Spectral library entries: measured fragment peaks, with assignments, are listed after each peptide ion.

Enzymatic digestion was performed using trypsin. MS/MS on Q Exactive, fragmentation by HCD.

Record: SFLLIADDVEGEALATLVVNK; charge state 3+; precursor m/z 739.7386
(157.133,14) "int. IA-CO" / (159.091,14) / (169.097,11)
(171.112,9) / (175.118,32) / (183.112,9)
(185.128,15) "int. IA" / (185.165,18) "int. LV-CO" / (187.071,24) "int. AD"
(187.107,10) / (187.144,9) "int. TL-CO" / (197.128,11) "int. TL-H2O"
(199.180,35) "int. LL-CO" / (200.139,9) / (201.123,17) "int. VE-CO"
(207.112,74) "a2" / (213.159,11) "int. LV" / (215.139,21) "int. TL"
(218.150,9) / (226.118,17) / (227.175,29) "int. LL"
(228.134,14) / (229.118,12) "int. VE" / (233.165,11)
(235.107,100) "b2" / (240.134,9) / (242.149,9)
(243.133,16) / (244.128,15) "y2-NH3" / (249.159,9)
(258.108,11) "int. GEA" / (261.155,46) "y2" / (268.165,16)
(300.155,9) "int. IAD" / (302.098,18) "int. ADD" / (314.207,10) "int. TLV"
(330.181,10) "b3-H2O" / (348.191,98) "b3" / (360.223,48) "y3"
(373.219,12) / (385.244,12) "int. ATLV" / (401.165,15) "int. ADDV"
(415.182,11) "int. IADD" / (443.264,13) "b4-H2O" / (459.292,30) "y4"
(461.275,48) "b4" / (486.303,19) / (572.376,21) "y5"
(574.359,12) "b5" / (658.351,12) / (673.423,41) "y6"
(691.315,10) / (744.460,49) "y7" / (805.422,16)
(857.546,25) "y8" / (905.469,9) / (918.504,9)
(928.584,14) "y9" / (959.304,10) / (1023.628,13)
(1024.635,17) / (1096.619,15) / (1114.644,24) "y11"
(1243.688,11) "y12"
Estimated probability: 0.99

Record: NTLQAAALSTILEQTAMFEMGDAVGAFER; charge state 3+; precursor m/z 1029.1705
(212.102,8) / (215.138,7) "int. TL" / (216.097,36) "b2"
(240.097,7) "int. EQ-H2O" / (242.149,7) "int. LQ" / (243.133,8) "int. LE"
(249.123,7) "int. FE-CO" / (251.120,7) / (258.108,6) "int. EQ"
(277.117,18) "int. FE" / (283.142,7) / (304.161,17) "y2"
(311.171,12) "b3-H2O" / (329.181,19) "b3" / (330.165,8)
(341.145,7) / (408.157,7) "int. MFE" / (418.156,7)
(438.233,7) / (451.228,32) "y3" / (457.239,15) "b4"
(510.266,6) "b5-H2O" / (522.266,18) "y4" / (528.277,17) "b5"
(573.324,14) / (579.288,100) "y5" / (582.286,9) "b6-NH3"
(585.287,9) / (599.312,18) "b6" / (652.341,11) "b7-H2O"
(653.325,12) "b7-NH3" / (670.352,24) "b7" / (678.356,33) "y6"
(698.369,8) / (749.392,59) "y7" / (765.421,8) "b8-H2O"
(766.408,14) "b8-NH3" / (783.435,23) "b8" / (864.419,29) "y8"
(921.441,74) "y9" / (924.513,9) / (939.513,6)
(953.509,8) "b10-H2O" / (1037.595,6) / (1052.481,60) "y10"
(1066.592,12) "b11-H2O" / (1080.573,9) / (1081.577,9)
(1101.603,11) / (1118.531,10) / (1128.569,7)
(1137.594,21) / (1163.511,8) "y11-H2O" / (1181.523,48) "y11"
(1247.587,10) / (1328.591,48) "y12" / (1347.645,9)
(1415.699,10) / (1417.670,10) / (1459.631,39) "y13"
(1530.665,20) "y14" / (1631.713,10) "y15" / (1632.717,11) "y15 isotope"
(1760.772,7)
Estimated probability: 0.99

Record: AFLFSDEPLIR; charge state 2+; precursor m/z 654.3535
(91.927,2) / (92.160,2) / (102.055,3) "imm E"
(103.055,3) / (108.501,2) / (110.071,18)
(112.087,2) "imm R-NH3" / (115.087,2) / (116.071,2)
(120.081,100) "imm F" / (129.102,5) / (130.086,3)
(136.076,9) / (143.118,3) / (147.112,4)
(158.092,3) "y1-NH3" / (159.092,2) / (166.097,4)
(171.113,2) / (175.119,23) "y1" / (181.097,2)
(183.149,3) "int. PL-CO" / (191.118,67) "a2" / (195.087,2)
(199.107,3) / (199.181,2) / (201.123,2)
(207.112,2) "int. FS-CO" / (211.118,2) / (211.144,5) "int. PL"
(215.139,2) / (217.097,2) "int. FS-H2O" / (217.133,3)
(219.112,83) "b2" / (233.164,25) "int. FL-CO" / (235.107,3) "int. FS"
(239.113,6) / (244.165,3) / (245.128,2)
(261.159,9) "int. FL" / (271.176,3) "y2-NH3" / (287.175,3)
(288.202,3) "y2" / (332.125,2) / (332.196,18) "b3"
(399.187,4) / (481.312,5) "y4-NH3" / (498.339,32) "y4"
(609.314,6) / (609.370,3) "y5-H2O" / (614.288,5)
(627.381,28) "y5" / (666.826,2) / (727.372,6)
(742.408,13) "y6" / (771.459,6) / (811.427,2) "y7-H2O"
(829.440,53) "y7" / (836.472,3) / (862.422,6)
(958.498,3) "y8-H2O" / (976.508,51) "y8" / (1076.502,6)
(1089.592,17) "y9"
Estimated probability: 0.99

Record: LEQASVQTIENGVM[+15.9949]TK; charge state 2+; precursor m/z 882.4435
(129.102,17) "y1-H2O" / (147.113,15) "y1" / (155.081,14)
(172.108,22) "int. QA-CO" / (200.103,50) "int. QA" / (212.103,14)
(215.139,64) "a2" / (240.097,43) "int. EQ-H2O" / (240.134,16)
(243.133,88) "b2" / (248.160,24) "y2" / (258.108,35) "int. EQ"
(269.124,28) "int. QAS-H2O" / (282.181,13) / (287.134,15) "int. QAS"
(311.134,24) "int. EQA-H2O" / (323.171,14) / (329.145,19) "int. EQA"
(331.197,28) "y3-CH4SO" / (341.181,13) / (351.166,13)
(357.140,24) / (368.192,15) / (369.176,16)
(371.192,100) "b3" / (380.156,17) / (395.195,66) "y3"
(398.166,13) / (411.223,16) / (442.229,42) "b4"
(487.286,18) "y5-CH4SO" / (497.234,17) / (511.250,23) "b5-H2O"
(529.261,15) "b5" / (551.285,42) "y5" / (601.330,25) "y6-CH4SO"
(610.318,25) "b6-H2O" / (665.327,44) "y6" / (724.372,12)
(730.371,29) "y7-CH4SO" / (752.876,13) / (794.369,61) "y7"
(843.457,18) "y8-CH4SO" / (871.462,35) / (907.454,33) "y8"
(944.503,33) "y9-CH4SO" / (1008.502,61) "y9" / (1055.538,31)
(1072.562,28) "y10-CH4SO" / (1118.549,13) "y10-H2O" / (1119.538,41) "y10-NH3"
(1136.560,55) "y10" / (1171.631,16) "y11-CH4SO" / (1198.610,15)
(1199.612,24) / (1235.628,24) "y11" / (1236.632,25) "y11 isotope"
(1258.662,27) "y12-CH4SO" / (1259.666,28) "y12-CH4SO isotope" / (1322.660,38) "y12"
(1323.663,42) "y12 isotope" / (1329.700,16) "y13-CH4SO" / (1393.697,21) "y13"
(1394.700,26) "y13 isotope"
Estimated probability: 0.99